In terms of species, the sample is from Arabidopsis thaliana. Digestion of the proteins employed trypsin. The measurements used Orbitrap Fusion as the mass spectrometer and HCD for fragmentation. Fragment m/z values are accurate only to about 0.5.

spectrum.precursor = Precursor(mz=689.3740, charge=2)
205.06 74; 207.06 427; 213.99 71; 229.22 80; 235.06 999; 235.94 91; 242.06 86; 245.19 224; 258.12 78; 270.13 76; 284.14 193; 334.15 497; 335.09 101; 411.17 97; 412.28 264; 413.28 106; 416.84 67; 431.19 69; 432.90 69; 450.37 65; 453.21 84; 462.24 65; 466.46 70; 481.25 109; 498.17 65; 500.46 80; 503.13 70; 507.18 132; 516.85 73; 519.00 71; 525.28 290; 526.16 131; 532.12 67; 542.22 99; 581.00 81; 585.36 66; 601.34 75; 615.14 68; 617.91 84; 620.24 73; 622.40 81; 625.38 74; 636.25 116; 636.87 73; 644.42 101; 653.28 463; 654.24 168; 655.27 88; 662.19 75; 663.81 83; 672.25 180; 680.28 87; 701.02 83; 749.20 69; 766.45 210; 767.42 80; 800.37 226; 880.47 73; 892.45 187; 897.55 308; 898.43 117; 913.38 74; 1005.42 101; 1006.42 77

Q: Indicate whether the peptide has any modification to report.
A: No reportable modification.

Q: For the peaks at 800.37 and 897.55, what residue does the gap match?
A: The gap amounts to 97.18; the matching residue is proline (P) at residue mass 97.05.

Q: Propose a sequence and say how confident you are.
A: SFVFPGEQIQIL
Certainty: almost certain
Alternative assignments: none found

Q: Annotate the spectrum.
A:
235.06,b2
334.15,b3
207.06,a2
897.55,y8
800.37,y7
245.19,y2
892.45,b8
898.43,y8+i
481.25,b4
1005.42,b9
680.28,precursor-H2O^2
453.21,a4
1006.42,b9+i
880.47,y8-NH3

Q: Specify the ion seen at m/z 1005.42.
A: Ion b9 is the peak at m/z 1005.42: the first 9 residues (SFVFPGEQI), charge 1+.

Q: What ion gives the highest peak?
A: That peak, m/z 235.06, is b2: the first 2 residues (SF), charge 1+.

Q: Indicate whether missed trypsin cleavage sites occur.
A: Missed cleavages: none.